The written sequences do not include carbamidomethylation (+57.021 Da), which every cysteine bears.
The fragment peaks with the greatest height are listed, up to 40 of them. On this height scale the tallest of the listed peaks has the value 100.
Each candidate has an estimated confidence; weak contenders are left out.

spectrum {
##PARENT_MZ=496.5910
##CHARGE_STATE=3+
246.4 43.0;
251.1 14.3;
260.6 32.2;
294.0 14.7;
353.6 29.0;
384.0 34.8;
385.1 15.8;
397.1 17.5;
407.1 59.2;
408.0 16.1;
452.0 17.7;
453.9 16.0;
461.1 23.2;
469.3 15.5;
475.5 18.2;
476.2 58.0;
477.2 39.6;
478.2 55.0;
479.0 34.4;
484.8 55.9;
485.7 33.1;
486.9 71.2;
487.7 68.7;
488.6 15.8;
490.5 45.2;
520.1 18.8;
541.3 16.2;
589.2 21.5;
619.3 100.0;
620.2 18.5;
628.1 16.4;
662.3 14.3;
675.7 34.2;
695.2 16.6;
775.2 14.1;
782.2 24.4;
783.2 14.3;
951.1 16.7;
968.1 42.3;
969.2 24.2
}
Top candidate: RHIIGESNEFTGK
Certainty: 99%
Error: -1.1 ppm
Intensity explained: 43%
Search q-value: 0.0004
Taxon: Ceratopteris richardii
Measured neutral mass: 1486.751 Da
Peak annotations: y4 at 452.0; y6 at 695.2; y7 at 782.2; y9 at 968.1; y9++ at 484.8; y10++ at 541.3; b2 at 294.0; b3 at 407.1; b4 at 520.1; b4++ at 260.6; b6++ at 353.6; b7++ at 397.1; b8++ at 453.9; y9-H2O++ at 475.5; b7-H2O at 775.2; b12-H2O++ at 662.3; y11-NH3++ or y11-H2O++ at 589.2; prec-H2O+++ at 490.5; b3 isotope at 408.0; y7 isotope at 783.2; y9 isotope at 969.2

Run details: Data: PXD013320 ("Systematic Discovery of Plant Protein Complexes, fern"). organism=Ceratopteris richardii. The sample: run type: fraction series; material: frond extract; extract: native extract, size exclusion chromatography. Proteolytic enzyme: trypsin. Instrument | Orbitrap Fusion. Expect fragment mass errors of up to 0.5 m/z.